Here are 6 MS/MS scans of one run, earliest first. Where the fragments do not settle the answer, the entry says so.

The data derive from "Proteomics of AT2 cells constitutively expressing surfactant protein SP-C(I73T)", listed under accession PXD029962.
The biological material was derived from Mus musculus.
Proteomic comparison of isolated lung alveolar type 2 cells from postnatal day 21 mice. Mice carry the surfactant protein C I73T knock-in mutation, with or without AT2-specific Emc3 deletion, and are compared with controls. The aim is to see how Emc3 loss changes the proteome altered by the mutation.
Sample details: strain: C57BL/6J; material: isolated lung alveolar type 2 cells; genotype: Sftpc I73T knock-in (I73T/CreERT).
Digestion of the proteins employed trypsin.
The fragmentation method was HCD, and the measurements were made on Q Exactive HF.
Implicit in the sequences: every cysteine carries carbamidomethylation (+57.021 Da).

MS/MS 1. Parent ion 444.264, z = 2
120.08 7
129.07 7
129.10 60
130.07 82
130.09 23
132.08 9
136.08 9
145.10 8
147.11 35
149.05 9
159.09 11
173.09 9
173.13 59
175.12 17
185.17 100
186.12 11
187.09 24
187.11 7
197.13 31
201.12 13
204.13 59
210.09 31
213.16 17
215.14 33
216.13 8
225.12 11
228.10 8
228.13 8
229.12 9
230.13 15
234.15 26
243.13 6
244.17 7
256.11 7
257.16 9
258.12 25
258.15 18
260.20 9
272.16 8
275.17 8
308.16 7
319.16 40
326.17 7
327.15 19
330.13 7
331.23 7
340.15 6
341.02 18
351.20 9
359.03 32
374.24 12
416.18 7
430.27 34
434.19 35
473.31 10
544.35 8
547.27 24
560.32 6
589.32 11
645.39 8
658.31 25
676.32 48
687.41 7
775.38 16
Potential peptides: unidentified
Neutral mass: 886.513 Da

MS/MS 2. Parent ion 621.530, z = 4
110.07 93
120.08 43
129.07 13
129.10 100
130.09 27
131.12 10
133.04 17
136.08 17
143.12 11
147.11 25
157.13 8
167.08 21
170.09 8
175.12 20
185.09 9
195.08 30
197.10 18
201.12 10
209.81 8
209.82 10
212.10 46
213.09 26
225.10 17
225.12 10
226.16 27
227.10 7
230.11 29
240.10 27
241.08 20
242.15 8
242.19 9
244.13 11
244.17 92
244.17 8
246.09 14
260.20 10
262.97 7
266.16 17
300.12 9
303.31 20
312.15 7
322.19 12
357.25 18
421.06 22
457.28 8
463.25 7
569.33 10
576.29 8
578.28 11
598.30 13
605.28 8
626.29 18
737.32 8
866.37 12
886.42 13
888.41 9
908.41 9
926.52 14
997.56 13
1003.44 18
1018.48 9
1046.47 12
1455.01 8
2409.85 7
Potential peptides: not identified
Neutral mass: 2482.091 Da

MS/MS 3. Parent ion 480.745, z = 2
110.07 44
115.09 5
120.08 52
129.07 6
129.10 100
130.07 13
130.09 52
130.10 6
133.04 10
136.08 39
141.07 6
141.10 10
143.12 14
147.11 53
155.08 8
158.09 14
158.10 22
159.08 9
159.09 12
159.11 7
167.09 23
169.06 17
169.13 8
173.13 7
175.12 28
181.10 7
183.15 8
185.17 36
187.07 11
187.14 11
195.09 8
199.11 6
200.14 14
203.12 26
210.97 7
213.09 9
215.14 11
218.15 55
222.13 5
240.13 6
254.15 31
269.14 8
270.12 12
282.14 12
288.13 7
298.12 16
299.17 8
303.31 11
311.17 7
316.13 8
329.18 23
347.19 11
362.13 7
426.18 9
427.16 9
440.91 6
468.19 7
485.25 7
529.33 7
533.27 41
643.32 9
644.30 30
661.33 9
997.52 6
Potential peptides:
1) EGIQWEAK, probability 98%
Calculated mass: 959.4712 Da; Cleavages seen: 6 of 7; Neutral mass: 959.475 Da; Order not fixed by the main ion series: E1-G2
Assigned peaks:
110.07 44 unassigned
115.09 5 unassigned
120.08 52 unassigned
129.07 6 unassigned
129.10 100 y1-18
130.07 13 unassigned
130.09 52 y1-17
130.10 6 unassigned
133.04 10 unassigned
136.08 39 unassigned
141.07 6 unassigned
141.10 10 unassigned
143.12 14 unassigned
147.11 53 y1
155.08 8 unassigned
158.09 14 unassigned
158.10 22 unassigned
159.08 9 a2
159.09 12 imm. W
159.11 7 unassigned
167.09 23 unassigned
169.06 17 b2-18
169.13 8 unassigned
173.13 7 unassigned
175.12 28 unassigned
181.10 7 unassigned
183.15 8 unassigned
185.17 36 unassigned
187.07 11 b2
187.14 11 unassigned
195.09 8 unassigned
199.11 6 unassigned
200.14 14 y2-18
203.12 26 unassigned
210.97 7 unassigned
213.09 9 unassigned
215.14 11 unassigned
218.15 55 y2
222.13 5 unassigned
240.13 6 unassigned
254.15 31 unassigned
269.14 8 unassigned
270.12 12 unassigned
282.14 12 b3-18
288.13 7 unassigned
298.12 16 unassigned
299.17 8 int. GIQ
303.31 11 unassigned
311.17 7 unassigned
316.13 8 unassigned
329.18 23 y3-18
347.19 11 y3
362.13 7 unassigned
426.18 9 unassigned
427.16 9 unassigned
440.91 6 unassigned
468.19 7 unassigned
485.25 7 int. GIQW
529.33 7 unassigned
533.27 41 y4
643.32 9 y5-18
644.30 30 y5-17
661.33 9 y5
997.52 6 unassigned

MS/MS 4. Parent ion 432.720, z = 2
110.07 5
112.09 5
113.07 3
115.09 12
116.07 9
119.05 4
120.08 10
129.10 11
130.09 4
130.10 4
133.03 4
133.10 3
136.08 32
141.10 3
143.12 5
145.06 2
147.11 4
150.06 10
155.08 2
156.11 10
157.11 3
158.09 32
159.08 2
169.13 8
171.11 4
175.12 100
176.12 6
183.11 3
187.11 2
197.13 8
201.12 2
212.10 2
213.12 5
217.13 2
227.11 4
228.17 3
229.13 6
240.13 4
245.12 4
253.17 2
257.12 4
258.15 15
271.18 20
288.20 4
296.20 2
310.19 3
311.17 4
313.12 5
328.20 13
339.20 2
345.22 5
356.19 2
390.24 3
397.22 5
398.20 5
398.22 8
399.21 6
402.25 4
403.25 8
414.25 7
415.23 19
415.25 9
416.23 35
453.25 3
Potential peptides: none found
Neutral mass: 863.425 Da

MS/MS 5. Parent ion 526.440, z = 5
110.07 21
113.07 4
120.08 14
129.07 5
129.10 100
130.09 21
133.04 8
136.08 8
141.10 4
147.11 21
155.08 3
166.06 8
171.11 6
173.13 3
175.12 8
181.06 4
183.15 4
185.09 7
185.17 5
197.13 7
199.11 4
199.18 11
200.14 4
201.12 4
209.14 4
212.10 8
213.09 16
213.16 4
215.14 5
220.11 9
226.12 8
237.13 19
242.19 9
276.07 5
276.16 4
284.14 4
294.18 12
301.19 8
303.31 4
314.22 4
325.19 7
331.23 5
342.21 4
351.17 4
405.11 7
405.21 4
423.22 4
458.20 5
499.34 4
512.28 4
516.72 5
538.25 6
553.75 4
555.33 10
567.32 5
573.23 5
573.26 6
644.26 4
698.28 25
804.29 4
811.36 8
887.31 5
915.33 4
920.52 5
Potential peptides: unassigned
Neutral mass: 2627.164 Da

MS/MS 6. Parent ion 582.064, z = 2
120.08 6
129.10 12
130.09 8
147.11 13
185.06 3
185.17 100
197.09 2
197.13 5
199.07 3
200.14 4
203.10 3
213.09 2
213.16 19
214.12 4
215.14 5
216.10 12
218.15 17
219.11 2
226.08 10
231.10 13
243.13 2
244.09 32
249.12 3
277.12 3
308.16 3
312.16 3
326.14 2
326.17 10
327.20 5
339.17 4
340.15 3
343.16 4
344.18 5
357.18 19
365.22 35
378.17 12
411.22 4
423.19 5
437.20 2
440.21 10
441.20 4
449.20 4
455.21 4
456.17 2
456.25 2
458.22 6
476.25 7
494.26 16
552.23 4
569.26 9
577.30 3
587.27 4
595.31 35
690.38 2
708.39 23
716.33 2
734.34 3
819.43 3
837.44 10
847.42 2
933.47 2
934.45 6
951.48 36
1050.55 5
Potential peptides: not identified
Neutral mass: 1162.113 Da